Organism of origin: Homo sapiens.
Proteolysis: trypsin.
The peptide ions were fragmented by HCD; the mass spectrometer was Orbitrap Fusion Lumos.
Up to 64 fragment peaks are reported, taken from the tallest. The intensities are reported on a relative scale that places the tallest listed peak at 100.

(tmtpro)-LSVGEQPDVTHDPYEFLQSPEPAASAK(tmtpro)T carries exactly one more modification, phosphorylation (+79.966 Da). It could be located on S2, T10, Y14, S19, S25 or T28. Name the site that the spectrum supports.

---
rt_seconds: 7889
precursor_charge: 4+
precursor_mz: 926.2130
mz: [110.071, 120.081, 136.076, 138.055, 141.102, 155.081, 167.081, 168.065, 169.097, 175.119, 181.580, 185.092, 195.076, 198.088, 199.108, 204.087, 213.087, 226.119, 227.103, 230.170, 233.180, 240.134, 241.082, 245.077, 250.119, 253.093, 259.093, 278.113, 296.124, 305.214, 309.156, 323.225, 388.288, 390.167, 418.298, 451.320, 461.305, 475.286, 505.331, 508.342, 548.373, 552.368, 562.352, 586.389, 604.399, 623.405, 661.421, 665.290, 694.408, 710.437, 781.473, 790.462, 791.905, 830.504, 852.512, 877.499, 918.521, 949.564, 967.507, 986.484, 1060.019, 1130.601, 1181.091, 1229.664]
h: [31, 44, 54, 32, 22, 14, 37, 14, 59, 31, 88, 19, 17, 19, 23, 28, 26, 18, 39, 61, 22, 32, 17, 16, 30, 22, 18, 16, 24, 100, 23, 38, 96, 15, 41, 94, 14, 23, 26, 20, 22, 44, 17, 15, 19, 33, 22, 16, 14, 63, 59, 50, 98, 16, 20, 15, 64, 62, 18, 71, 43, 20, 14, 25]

When tested against b15++ at 986.484 and b16++ at 1060.019, the placement at S19 holds and the placement at Y14 does not. The modification must be on S19, not on S25, to fit y4 at 710.437, y5 at 781.473 and y7 at 949.564. Judged by b12++ at 791.905, b15++ at 986.484 and b16++ at 1060.019, the fit is to S19 and not to T10. The modification is on S19: (tmtpro)-LSVGEQPDVTHDPYEFLQS(ph)PEPAASAK(tmtpro)T.

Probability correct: 0.99
Fragment matches: Imm-H 110.071, Imm-F 120.081, Imm-Y 136.076, PA-CO internal 141.102, PA internal 169.097, PD-CO internal 185.092, PE-CO internal 199.108, PD internal 213.087, QP internal 226.119, PE internal 227.103, PAA internal 240.134, HD internal 253.093, cleaved tag 305.214, PYE internal 390.167, b1 418.298, y7++ 475.286, b2 505.331, y2 552.368, b3-H2O 586.389, b3 604.399, y3 623.405, b4 661.421, PDVTHD internal 665.290, y4 710.437, y5 781.473, b5 790.462, b12++ 791.905, PAASAK(tmtpro) internal 830.504, y6 852.512, b6 918.521, y7 949.564, b15++ 986.484, b16++ 1060.019, b8 1130.601, b9 1229.664